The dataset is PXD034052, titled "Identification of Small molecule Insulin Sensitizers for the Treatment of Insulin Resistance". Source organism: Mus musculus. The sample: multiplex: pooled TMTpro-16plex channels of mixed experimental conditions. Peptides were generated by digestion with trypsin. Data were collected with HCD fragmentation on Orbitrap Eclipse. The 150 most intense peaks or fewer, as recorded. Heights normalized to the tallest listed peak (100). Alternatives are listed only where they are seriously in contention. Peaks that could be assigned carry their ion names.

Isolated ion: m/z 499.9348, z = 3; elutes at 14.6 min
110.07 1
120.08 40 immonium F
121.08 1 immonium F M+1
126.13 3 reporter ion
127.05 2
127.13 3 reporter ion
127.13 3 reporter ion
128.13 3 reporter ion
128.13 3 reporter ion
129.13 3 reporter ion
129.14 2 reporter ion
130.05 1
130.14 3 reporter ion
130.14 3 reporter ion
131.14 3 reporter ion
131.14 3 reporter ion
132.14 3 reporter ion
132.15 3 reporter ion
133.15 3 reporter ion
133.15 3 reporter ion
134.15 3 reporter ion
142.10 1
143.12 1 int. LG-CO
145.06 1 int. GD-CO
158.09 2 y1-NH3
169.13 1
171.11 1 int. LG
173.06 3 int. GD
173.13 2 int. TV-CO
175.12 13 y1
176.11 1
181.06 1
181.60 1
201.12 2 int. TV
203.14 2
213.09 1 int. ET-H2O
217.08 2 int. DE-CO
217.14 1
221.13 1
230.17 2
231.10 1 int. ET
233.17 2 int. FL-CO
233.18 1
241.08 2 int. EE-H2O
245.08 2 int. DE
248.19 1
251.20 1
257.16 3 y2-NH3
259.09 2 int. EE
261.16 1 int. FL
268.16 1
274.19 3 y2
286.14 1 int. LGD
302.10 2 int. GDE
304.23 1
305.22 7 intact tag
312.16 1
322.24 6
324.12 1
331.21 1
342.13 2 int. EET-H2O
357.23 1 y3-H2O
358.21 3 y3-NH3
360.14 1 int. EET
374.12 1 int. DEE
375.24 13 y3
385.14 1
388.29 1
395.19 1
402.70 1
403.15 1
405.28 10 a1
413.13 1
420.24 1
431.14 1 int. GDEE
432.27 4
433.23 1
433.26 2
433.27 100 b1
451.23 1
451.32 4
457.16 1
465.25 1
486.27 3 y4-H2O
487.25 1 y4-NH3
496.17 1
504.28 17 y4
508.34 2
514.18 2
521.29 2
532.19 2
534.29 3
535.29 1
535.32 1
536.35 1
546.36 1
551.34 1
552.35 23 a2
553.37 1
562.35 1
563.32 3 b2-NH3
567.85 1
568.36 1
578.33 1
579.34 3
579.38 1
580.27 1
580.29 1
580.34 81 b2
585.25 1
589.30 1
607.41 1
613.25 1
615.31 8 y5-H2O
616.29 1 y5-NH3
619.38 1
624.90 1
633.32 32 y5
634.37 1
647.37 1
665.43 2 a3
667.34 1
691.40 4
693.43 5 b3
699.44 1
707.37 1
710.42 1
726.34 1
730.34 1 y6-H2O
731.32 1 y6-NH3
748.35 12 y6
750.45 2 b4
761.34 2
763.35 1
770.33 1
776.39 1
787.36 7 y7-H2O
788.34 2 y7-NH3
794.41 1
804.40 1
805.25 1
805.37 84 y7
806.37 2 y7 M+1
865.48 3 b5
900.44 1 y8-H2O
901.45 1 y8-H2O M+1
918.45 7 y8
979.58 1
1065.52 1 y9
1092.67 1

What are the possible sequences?
[+304.2071]-QFLGDEETVR (confident)